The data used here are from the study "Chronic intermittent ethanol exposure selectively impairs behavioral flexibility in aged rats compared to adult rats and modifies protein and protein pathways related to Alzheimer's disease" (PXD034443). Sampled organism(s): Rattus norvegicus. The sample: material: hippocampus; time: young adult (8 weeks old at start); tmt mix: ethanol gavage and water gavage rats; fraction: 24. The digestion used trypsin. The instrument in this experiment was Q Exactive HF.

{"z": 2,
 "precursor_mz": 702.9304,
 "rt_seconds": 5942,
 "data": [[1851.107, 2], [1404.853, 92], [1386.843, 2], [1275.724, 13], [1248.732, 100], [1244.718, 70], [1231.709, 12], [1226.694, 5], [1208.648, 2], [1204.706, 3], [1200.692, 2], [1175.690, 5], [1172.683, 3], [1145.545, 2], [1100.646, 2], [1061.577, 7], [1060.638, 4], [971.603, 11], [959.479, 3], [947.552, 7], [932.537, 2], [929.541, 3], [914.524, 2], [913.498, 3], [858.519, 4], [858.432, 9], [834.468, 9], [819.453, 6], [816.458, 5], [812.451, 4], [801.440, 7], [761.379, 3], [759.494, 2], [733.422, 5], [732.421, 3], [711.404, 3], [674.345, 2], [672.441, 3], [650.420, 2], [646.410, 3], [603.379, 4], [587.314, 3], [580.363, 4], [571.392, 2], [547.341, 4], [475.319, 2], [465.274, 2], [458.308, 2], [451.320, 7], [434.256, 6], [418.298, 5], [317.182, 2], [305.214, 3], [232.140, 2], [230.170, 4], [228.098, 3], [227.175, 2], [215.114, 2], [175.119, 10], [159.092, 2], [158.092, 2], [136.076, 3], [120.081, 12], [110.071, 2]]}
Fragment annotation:
175.119,y1
232.140,y2
458.308,y4
571.392,y5
672.441,y6
858.519,y7
971.603,y8
434.256,b1
547.341,b2
733.422,b3
834.468,b4
947.552,b5
1060.638,b6
158.092,y1-NH3
215.114,y2-NH3
816.458,b4-H2O
929.541,b5-H2O
1404.853,prec
159.092,imm(W)
305.214,whole tag
Putative IDs: {"(tmtpro)-ELWTILLGR": "confident"}
Modified residues: a TMTpro tag on the N-terminus
Monoisotopic mass: 1403.8461 Da
Error: +0.1 ppm
Matched intensity: 35%
Bond coverage: 8 of 8
Species: Rattus norvegicus